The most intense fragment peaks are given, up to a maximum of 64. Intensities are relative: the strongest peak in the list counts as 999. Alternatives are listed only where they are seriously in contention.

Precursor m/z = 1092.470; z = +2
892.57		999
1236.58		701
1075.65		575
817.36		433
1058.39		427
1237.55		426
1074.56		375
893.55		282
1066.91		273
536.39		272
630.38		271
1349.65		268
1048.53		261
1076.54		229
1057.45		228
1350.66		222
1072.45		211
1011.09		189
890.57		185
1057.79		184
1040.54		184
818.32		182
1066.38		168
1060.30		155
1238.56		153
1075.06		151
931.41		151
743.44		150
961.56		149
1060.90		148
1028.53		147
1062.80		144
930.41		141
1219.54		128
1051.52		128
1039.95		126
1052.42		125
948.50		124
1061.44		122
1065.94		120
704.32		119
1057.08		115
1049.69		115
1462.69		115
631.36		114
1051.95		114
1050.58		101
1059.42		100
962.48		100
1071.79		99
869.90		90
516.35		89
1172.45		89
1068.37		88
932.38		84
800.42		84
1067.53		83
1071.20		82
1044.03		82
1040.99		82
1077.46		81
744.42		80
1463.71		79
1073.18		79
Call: EC[+57.0215]NM[+15.9949]GNLIC[+57.0215]DAM[+15.9949]INNNLR [very strong, 99%]
Chemical formula: C84H142N28O32S4
Calculated mass: 2182.9228 Da
Intensity explained: 36%
Bonds covered: 9 of 17
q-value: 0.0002
Fragment assignments:
* 516.35 = y4
* 630.38 = y5
* 631.36 = y5 isotope
* 704.32 = b6-18
* 743.44 = y6
* 744.42 = y6 isotope
* 817.36 = b7-18 or y14^2+
* 890.57 = y7
* 930.41 = b8-18
* 931.41 = b8-17
* 932.38 = b8-17 isotope
* 948.50 = b8
* 961.56 = y8
* 962.48 = y8 isotope
* 1076.54 = y9
* 1077.46 = y9 isotope
* 1219.54 = y10-17
* 1236.58 = y10
* 1237.55 = y10 isotope
* 1349.65 = y11
* 1350.66 = y11 isotope
* 1462.69 = y12
* 1463.71 = y12 isotope

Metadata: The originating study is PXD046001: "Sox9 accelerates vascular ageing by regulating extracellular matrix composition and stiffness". Sample: Homo sapiens. Sample details: strain: primary aortic vascular smooth muscle cells; material: decellularized extracellular matrix; genotype: control; cell state: replicatively senescent (late passage). Digestion of the proteins employed trypsin. MS/MS acquired on Orbitrap Fusion Lumos. Fragment m/z values are accurate only to about 0.5.